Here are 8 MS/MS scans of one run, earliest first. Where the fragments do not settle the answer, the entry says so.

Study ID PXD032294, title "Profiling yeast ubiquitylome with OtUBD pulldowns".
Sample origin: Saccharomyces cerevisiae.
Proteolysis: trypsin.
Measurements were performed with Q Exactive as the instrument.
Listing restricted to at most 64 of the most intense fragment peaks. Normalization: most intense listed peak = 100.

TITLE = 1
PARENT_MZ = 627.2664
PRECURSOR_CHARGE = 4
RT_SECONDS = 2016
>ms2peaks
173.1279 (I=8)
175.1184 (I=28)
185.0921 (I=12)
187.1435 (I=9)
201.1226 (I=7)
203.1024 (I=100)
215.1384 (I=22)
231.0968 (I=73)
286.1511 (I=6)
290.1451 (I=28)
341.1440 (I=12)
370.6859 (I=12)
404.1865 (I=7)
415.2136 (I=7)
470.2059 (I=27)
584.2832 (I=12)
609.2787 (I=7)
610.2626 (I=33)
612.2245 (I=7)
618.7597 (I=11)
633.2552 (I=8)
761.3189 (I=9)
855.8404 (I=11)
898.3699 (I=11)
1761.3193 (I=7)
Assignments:
mz,ion
173.1279,internal TV-CO
175.1184,y_1
187.1435,internal IT-CO
201.1226,internal TV
203.1024,a_2
215.1384,internal IT
231.0968,b_2
290.1451,y_2
404.1865,y_3
618.7597,y_10^2
633.2552,y_5
761.3189,y_6
855.8404,y_14^2
898.3699,y_7
Likeliest peptide: TEITVDHTEEDSHNHQNN(deam)NDR, 0.45; or TEITVDHTEEDSHNHQNNN(deam)DR, 0.25; or TEITVDHTEEDSHNHQN(deam)NNDR, 0.15
These differ only in where the modification sits.

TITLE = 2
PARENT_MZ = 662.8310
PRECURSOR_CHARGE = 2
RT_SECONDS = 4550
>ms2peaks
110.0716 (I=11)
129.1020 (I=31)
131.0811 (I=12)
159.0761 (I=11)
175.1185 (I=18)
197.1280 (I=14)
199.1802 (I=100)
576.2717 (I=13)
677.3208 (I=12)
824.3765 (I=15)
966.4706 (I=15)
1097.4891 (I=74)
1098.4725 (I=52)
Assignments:
mz,ion
131.0811,internal TG-CO
159.0761,internal TG
175.1185,y_1
199.1802,a_2
576.2717,y_5
677.3208,y_6
1097.4891,y_10
Likeliest peptide: LIGSEFTGTNER picked at isotope +1, 0.90
Mods: none
Theoretical neutral mass: 1322.6466 Da

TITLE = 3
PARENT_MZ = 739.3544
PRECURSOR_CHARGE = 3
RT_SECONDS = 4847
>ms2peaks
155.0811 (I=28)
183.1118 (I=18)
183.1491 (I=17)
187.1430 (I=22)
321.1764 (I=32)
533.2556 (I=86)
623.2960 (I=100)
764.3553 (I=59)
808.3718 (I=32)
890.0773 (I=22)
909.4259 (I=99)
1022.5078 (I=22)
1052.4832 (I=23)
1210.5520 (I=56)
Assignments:
mz,ion
321.1764,y_3
623.2960,y_7
764.3553,b_7
808.3718,y_9
909.4259,y_10
1022.5078,y_11
Likeliest peptide: KNN(deam)GSYVLDNSLTNAGTGSSSK picked at isotope +1, 0.75; or KN(deam)NGSYVLDNSLTNAGTGSSSK picked at isotope +1, 0.15

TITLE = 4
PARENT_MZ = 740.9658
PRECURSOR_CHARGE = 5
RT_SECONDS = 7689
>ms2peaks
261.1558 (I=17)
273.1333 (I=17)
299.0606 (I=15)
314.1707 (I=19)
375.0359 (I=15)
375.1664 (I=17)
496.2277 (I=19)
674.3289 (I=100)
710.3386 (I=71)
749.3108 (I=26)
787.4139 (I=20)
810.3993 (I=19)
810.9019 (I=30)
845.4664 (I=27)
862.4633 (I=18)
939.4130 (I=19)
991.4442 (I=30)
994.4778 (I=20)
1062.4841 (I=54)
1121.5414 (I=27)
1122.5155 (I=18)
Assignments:
mz,ion
261.1558,y_2
314.1707,internal LEA
375.1664,b_6^2
496.2277,b_8^2
674.3289,y_6
787.4139,y_7
810.3993,y_17^2
810.9019,y_17^2 M+1
991.4442,b_8
994.4778,y_9-NH3
1062.4841,b_9
Likeliest peptide: GDREYQLEALTEM(ox)LTGQKPTGPGGAASHLPNAMNK picked at isotope +2, 0.60

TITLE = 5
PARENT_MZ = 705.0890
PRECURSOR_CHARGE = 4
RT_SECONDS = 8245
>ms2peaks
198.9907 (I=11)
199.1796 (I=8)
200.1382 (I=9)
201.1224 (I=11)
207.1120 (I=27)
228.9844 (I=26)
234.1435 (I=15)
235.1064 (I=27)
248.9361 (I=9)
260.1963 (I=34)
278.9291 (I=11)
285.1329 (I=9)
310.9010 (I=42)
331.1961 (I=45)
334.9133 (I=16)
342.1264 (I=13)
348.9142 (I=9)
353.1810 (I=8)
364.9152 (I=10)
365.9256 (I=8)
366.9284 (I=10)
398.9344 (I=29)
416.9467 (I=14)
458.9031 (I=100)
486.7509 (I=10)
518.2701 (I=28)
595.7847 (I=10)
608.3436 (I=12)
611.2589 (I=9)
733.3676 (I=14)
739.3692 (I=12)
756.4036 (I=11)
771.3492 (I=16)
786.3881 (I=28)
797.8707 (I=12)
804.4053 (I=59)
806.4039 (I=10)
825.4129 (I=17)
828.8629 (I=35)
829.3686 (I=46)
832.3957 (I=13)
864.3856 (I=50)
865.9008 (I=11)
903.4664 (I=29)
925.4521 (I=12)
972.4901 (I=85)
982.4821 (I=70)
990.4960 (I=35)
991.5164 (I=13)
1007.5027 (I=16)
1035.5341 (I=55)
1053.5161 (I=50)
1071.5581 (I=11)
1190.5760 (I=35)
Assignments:
mz,ion
201.1224,internal SL
207.1120,a_2
235.1064,b_2
260.1963,y_2
285.1329,internal FH
353.1810,y_6-H2O^2
486.7509,b_9-H2O^2
595.7847,y_11^2
608.3436,y_5
733.3676,b_6
771.3492,y_14^2
786.3881,b_7-H2O
804.4053,b_7
806.4039,y_7-H2O
828.8629,y_15^2
829.3686,y_15^2 M+1
864.3856,y_16^2
903.4664,b_8
925.4521,y_8
972.4901,b_9-H2O
982.4821,y_9
990.4960,b_9
1053.5161,y_10
1071.5581,b_10-H2O
1190.5760,y_11
Likeliest peptide: FSLFHTAVSVAN(deam)GFM(ox)HAGTTDNSFIK picked at isotope +1, 0.90
Mods: deamidation on N12 and oxidation on M15
Theoretical neutral mass: 2815.3276 Da

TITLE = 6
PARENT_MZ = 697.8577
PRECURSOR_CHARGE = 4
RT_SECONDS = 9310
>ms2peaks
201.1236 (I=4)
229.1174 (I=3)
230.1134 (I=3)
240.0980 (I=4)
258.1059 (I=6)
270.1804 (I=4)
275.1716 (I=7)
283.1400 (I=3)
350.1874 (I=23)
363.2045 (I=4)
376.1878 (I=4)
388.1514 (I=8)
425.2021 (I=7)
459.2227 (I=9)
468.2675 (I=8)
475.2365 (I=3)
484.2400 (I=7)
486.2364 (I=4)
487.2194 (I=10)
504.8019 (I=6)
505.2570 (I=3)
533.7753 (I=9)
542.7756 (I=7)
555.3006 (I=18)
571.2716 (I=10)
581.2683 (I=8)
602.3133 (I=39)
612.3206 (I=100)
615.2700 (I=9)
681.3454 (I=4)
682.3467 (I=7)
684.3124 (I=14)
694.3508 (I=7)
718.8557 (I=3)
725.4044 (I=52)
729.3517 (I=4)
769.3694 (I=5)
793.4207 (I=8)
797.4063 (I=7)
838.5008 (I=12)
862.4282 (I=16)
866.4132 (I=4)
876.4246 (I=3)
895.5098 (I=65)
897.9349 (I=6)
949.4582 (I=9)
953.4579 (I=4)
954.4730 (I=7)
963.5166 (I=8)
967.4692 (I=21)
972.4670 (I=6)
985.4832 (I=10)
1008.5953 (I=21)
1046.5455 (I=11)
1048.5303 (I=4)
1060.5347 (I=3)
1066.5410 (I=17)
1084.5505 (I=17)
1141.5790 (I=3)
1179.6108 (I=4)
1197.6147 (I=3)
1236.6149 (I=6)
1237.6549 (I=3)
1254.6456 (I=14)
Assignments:
mz,ion
230.1134,a_2
240.0980,b_2-H2O
258.1059,b_2
275.1716,y_2
350.1874,y_6^2
376.1878,internal EFV
388.1514,b_3-NH3
425.2021,internal PPTE
459.2227,internal YPPT
486.2364,b_4-H2O
487.2194,b_4-NH3
505.2570,y_4
602.3133,y_5
615.2700,b_5-H2O
681.3454,y_6-H2O
682.3467,y_6-NH3
718.8557,b_12-NH3^2
729.3517,b_6-NH3
769.3694,b_13-NH3^2
862.4282,y_7
897.9349,b_15-NH3^2
954.4730,b_16-NH3^2
972.4670,b_8-NH3
1046.5455,y_9
1084.5505,b_9-H2O
1141.5790,b_19^2
Likeliest peptide: QEFVEIKDIVDHTWALYPPTEQK picked at isotope +2, 0.90
Mods: none
Theoretical neutral mass: 2785.3963 Da

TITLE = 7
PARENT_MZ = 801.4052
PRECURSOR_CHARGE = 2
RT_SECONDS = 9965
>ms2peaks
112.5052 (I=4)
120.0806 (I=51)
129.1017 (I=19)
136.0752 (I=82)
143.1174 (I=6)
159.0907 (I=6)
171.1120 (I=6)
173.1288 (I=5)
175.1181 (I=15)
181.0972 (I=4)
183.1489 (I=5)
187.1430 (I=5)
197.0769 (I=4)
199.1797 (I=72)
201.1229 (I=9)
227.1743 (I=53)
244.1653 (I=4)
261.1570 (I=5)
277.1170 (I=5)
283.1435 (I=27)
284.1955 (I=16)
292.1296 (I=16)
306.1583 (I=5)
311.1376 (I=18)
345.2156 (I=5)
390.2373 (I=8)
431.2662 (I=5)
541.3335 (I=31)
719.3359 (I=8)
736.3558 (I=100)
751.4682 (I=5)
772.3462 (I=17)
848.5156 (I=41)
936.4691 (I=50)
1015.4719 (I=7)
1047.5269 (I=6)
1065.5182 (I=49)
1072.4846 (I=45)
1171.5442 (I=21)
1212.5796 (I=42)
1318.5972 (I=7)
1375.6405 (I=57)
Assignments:
mz,ion
120.0806,imm F
136.0752,imm Y
159.0907,imm W
173.1288,internal SL-CO
175.1181,y_1
199.1797,a_2
201.1229,internal SL
227.1743,b_2
277.1170,internal FE
283.1435,internal YF-CO
306.1583,y_2
311.1376,internal YF
390.2373,b_3
719.3359,y_5-NH3
736.3558,y_5
936.4691,y_7
1065.5182,y_8
1212.5796,y_9
1375.6405,y_10
Likeliest peptide: LIYFESLPWFMR, 0.90
Mods: none
Theoretical neutral mass: 1600.8112 Da

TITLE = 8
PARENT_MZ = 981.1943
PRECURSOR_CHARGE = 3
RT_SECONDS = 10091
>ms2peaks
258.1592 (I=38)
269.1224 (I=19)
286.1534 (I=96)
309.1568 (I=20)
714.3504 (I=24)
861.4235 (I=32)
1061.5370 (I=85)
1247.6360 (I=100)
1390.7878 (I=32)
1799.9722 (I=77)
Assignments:
mz,ion
258.1592,a_2
286.1534,b_2
714.3504,y_6
861.4235,y_7
1061.5370,y_9
1247.6360,y_11
1799.9722,y_16
Likeliest peptide: WVVNPASSIWPQTLISVSLFDSLHSR picked at isotope +2, 0.55